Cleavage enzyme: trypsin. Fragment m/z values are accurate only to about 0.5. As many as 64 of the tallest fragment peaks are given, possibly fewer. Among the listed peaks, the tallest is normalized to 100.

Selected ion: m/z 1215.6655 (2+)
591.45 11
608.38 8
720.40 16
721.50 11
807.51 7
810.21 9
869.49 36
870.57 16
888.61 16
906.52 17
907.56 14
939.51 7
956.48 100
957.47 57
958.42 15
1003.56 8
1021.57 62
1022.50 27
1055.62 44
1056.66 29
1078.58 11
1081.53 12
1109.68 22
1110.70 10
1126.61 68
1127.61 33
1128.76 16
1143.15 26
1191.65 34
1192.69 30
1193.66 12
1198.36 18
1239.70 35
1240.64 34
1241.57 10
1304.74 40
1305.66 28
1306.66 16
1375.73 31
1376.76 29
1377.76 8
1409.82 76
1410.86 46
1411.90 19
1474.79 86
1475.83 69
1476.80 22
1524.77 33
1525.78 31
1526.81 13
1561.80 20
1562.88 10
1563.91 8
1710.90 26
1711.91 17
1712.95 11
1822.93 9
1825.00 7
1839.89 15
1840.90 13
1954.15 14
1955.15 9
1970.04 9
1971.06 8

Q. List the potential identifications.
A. {"IVGHALESVDGLLAVSGGFFSNLK": "good"}

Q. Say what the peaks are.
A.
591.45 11 b6
608.38 8 y5
720.40 16 b7
721.50 11 ?
807.51 7 b8
810.21 9 ?
869.49 36 y8
870.57 16 y8 isotope
888.61 16 b9-H2O
906.52 17 b9
907.56 14 ?
939.51 7 y9-NH3
956.48 100 y9
957.47 57 y9 isotope
958.42 15 ?
1003.56 8 b10-H2O
1021.57 62 b10
1022.50 27 b10 isotope
1055.62 44 y10
1056.66 29 y10 isotope
1078.58 11 b11
1081.53 12 ?
1109.68 22 y22(2+) or y11-NH3
1110.70 10 ?
1126.61 68 y11
1127.61 33 y11 isotope
1128.76 16 ?
1143.15 26 ?
1191.65 34 b12
1192.69 30 b12 isotope
1193.66 12 ?
1198.36 18 ?
1239.70 35 y12
1240.64 34 y12 isotope
1241.57 10 ?
1304.74 40 b13
1305.66 28 b13 isotope
1306.66 16 ?
1375.73 31 b14
1376.76 29 b14 isotope
1377.76 8 ?
1409.82 76 y14
1410.86 46 y14 isotope
1411.90 19 ?
1474.79 86 b15
1475.83 69 b15 isotope
1476.80 22 ?
1524.77 33 y15
1525.78 31 y15 isotope
1526.81 13 ?
1561.80 20 b16
1562.88 10 b16 isotope
1563.91 8 ?
1710.90 26 y17
1711.91 17 y17 isotope
1712.95 11 ?
1822.93 9 b19 or y18-NH3
1825.00 7 ?
1839.89 15 y18
1840.90 13 y18 isotope
1954.15 14 ?
1955.15 9 ?
1970.04 9 b20
1971.06 8 b20 isotope

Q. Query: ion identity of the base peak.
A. Identity of m/z 956.48: y9 - the last 9 residues (SGGFFSNLK), charge 1+.

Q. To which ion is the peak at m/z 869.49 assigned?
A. The signal at m/z 869.49 is annotated y8: the last 8 residues (GGFFSNLK), charge 1+.